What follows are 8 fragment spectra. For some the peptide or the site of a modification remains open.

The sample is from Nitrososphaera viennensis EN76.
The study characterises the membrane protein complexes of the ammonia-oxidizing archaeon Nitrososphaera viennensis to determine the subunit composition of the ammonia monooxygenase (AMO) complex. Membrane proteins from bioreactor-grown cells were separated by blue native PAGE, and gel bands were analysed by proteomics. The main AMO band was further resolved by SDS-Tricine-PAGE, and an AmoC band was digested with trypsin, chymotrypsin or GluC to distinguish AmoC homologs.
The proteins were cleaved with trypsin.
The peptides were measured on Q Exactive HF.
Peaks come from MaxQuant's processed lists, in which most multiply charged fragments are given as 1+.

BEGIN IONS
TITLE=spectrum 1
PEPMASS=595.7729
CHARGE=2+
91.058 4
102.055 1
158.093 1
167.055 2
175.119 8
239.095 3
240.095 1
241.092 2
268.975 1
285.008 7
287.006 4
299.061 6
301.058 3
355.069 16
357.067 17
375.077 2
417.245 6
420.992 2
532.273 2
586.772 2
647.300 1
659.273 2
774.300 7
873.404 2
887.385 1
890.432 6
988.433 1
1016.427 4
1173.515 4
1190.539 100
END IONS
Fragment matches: no ion series assigned
Top hit: not identified

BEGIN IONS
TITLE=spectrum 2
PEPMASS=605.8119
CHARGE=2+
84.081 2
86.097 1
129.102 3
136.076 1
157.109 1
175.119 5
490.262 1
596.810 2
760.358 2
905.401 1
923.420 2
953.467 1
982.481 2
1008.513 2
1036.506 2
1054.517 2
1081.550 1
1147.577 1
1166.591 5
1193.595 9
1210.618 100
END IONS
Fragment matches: no ion series assigned
Top hit: none found

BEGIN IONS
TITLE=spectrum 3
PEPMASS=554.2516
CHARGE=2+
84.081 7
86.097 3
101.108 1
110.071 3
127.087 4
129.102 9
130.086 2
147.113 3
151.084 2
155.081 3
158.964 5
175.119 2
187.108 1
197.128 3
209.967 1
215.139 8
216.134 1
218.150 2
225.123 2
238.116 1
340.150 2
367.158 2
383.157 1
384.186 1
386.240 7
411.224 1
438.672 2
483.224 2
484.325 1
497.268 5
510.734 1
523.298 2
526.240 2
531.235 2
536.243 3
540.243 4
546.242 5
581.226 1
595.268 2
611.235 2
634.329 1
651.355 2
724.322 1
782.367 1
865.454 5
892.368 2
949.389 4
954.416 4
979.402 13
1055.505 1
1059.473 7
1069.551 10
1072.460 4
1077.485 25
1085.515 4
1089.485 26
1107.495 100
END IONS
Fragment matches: no ion series assigned
Top hit: none found

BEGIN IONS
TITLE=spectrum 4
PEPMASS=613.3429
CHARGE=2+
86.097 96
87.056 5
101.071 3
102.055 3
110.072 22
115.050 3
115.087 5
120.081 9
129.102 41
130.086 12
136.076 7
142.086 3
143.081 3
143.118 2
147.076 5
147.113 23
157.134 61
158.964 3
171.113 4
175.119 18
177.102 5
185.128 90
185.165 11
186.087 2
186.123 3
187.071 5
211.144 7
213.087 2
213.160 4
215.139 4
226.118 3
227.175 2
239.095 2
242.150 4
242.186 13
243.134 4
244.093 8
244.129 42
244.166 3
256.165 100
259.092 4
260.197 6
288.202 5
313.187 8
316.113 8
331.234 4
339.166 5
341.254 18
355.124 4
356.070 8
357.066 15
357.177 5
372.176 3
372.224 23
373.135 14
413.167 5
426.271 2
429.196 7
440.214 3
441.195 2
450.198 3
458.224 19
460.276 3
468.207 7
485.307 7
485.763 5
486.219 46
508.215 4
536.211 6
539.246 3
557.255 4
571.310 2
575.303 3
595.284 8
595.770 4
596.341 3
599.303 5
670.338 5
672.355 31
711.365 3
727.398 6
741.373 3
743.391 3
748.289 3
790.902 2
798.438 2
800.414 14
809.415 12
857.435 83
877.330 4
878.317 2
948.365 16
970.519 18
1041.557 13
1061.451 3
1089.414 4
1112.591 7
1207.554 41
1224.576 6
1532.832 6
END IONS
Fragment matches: no ion series assigned
Top hit: no reliable match

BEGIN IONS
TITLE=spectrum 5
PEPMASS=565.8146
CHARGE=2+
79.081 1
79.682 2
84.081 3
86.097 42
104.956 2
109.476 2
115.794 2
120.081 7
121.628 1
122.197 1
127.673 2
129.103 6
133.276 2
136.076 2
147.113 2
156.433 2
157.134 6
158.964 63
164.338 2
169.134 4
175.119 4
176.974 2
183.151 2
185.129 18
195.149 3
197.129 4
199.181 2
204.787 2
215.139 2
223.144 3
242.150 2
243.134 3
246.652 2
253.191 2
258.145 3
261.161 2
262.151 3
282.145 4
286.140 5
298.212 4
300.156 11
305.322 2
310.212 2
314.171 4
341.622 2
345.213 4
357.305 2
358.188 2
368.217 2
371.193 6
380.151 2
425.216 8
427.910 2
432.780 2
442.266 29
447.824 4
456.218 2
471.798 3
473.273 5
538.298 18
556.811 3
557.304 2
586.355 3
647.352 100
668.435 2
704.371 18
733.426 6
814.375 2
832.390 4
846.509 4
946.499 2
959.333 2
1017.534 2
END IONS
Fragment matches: no ion series assigned
Top hit: no reliable match

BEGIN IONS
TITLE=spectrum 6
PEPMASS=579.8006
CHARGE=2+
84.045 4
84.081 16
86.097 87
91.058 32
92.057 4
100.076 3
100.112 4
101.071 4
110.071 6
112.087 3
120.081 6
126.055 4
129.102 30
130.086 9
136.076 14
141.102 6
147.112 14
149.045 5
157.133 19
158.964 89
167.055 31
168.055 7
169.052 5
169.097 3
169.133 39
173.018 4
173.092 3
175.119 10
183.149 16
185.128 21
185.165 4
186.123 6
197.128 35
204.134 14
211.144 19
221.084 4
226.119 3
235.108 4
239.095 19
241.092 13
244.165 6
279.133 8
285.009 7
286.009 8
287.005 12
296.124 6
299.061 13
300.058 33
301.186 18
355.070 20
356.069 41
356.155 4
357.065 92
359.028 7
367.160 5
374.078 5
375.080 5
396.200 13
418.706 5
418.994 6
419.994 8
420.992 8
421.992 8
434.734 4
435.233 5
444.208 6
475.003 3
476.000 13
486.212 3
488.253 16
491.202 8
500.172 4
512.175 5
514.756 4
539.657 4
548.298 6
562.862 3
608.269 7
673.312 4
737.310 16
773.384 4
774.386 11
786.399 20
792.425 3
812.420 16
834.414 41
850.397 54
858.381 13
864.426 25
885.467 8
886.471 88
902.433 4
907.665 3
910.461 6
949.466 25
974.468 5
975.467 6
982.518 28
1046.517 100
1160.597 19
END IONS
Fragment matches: no ion series assigned
Top hit: no peptide assigned

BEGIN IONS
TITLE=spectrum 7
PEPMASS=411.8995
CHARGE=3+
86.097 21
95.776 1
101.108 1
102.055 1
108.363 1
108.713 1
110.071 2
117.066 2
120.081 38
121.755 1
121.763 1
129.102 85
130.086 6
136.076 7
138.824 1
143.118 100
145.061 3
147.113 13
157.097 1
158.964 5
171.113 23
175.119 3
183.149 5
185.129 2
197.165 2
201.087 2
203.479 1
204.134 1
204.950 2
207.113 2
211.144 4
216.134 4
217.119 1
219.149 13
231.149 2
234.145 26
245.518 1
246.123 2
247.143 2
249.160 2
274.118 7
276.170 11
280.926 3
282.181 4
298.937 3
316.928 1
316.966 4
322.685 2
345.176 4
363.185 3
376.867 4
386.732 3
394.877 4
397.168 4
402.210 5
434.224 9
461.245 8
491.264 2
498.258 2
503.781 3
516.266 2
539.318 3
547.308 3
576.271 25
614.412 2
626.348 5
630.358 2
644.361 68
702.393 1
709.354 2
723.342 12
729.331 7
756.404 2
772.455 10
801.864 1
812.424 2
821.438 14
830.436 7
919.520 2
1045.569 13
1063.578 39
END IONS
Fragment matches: y1+ +K 147.113, y2+ +S 234.145, y3+ +E 363.185, y4+ +A 434.224, y5+ +L 547.308, y6+ +P 644.361, y6++ 322.685, y7+ +K 772.455, y7++ 386.732, y8+ +F 919.520, y9++ +S 503.781, y10+ +G 1063.578, b2+ +AV 171.113, y1-H2O+ 129.102, y1-NH3+ 130.086, y2-H2O+ 216.134, y2-NH3+ 217.119, y3-H2O+ 345.176, y6-H2O+ 626.348, y10-H2O+ 1045.569, a2+ 143.118, internal-GS-CO 117.066, internal-GS 145.061, internal-VG 157.097, internal-PL-CO 183.149, internal-LA 185.129, internal-AE 201.087, internal-PL 211.144, internal-FK 276.170, internal-PLA 282.181, internal-PLAES 498.258, imm L/I 86.097, imm K 101.108, imm E 102.055, imm F 120.081
Top hit: AVGSFKPLAESK (prob. 99%)
Chemical formula: C56H92N14O17
Taxon: Nitrososphaera viennensis

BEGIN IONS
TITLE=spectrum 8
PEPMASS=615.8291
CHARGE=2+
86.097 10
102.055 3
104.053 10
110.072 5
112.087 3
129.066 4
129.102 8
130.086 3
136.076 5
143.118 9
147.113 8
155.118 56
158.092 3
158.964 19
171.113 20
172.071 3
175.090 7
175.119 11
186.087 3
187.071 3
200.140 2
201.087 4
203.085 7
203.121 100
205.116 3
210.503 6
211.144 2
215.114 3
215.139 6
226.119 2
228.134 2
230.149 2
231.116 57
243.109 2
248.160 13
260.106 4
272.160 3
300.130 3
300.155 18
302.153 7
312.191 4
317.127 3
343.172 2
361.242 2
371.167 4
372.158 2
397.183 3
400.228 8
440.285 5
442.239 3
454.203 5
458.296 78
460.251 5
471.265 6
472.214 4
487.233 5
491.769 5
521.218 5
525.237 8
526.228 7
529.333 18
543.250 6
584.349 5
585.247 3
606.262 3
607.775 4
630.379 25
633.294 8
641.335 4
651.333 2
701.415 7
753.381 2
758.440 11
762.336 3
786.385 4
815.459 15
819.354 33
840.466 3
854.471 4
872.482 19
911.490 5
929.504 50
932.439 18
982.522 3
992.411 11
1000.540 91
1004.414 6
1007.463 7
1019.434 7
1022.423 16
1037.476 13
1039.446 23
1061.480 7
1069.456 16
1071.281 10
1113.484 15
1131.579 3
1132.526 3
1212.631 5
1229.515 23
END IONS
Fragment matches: y1+ +K 147.113, y2+ +T 248.160, y3+ +L 361.242, y4+ +P 458.296, y5+ +A 529.333, y6+ +T 630.379, y7+ +A 701.415, y8+ +G 758.440, y9+ +G 815.459, y10+ +G 872.482, y11+ +G 929.504, y12+ +A 1000.540, y13+ +M 1131.579, b2+ +VM 231.116, b3+ +A 302.153, y1-H2O+ 129.102, y1-NH3+ 130.086, y2-H2O+ 230.149, y4-H2O+ 440.285, y10-H2O+ 854.471, y11-H2O+ 911.490, y12-H2O+ 982.522, y12-H2O++ 491.769, a2+ 203.121, internal-AG 129.066, internal-GGG 172.071, internal-MA-CO 175.090, internal-AGG 186.087, internal-MA 203.085, internal-PL 211.144, internal-LT 215.139, internal-AGGG 243.109, internal-MAG 260.106, internal-PLT 312.191, internal-MAGG 317.127, imm L/I 86.097, imm M 104.053
Top hit: VMAGGGGATAPLTK (prob. 99%)
Chemical formula: C52H91N15O17S
Taxon: Nitrososphaera viennensis